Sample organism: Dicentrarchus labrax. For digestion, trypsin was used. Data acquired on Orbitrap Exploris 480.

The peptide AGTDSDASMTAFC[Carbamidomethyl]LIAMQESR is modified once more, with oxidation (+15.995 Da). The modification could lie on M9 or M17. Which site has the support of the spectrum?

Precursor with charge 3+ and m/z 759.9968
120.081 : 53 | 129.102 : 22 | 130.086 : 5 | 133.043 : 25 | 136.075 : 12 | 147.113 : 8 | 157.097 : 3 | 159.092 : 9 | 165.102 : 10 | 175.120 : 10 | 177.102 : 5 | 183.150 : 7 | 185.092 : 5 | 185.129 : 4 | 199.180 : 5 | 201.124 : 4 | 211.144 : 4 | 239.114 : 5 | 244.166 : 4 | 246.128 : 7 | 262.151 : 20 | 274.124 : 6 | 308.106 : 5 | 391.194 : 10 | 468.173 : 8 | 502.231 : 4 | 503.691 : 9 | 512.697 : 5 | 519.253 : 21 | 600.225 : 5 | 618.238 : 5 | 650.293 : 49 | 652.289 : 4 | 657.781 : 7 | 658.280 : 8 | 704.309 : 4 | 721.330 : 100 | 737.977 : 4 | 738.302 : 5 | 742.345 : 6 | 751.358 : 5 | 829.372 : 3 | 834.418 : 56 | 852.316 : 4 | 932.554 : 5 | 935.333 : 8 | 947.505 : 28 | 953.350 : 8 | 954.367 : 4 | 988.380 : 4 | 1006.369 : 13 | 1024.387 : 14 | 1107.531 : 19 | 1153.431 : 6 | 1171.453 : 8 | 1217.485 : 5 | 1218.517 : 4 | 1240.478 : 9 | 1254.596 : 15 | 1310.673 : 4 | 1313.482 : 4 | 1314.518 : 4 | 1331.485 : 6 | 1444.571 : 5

Judged by y5 at 650.293, y6 at 721.330 and y7 at 834.418, the fit is to M9 and not to M17. Localized to M9: AGTDSDASM[Oxidation]TAFC[Carbamidomethyl]LIAMQESR.

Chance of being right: 99%
Fragment ions: 120.081 = imm F | 133.043 = imm C(cam) | 175.120 = y1 | 185.129 = int(IA) | 246.128 = int(C[Carbamidomethyl]L-CO) | 262.151 = y2 | 274.124 = int(C[Carbamidomethyl]L) | 308.106 = int(FC[Carbamidomethyl]) | 391.194 = y3 | 502.231 = y4-NH3 | 519.253 = y4 | 600.225 = b7-H2O | 618.238 = b7 | 650.293 = y5 | 704.309 = y6-NH3 | 721.330 = y6 | 834.418 = y7 | 852.316 = b9 | 935.333 = b10-H2O | 947.505 = y8 | 953.350 = b10 | 1006.369 = b11-H2O | 1024.387 = b11 | 1107.531 = y9 | 1171.453 = b12 | 1254.596 = y10 | 1313.482 = b13-H2O | 1331.485 = b13 | 1444.571 = b14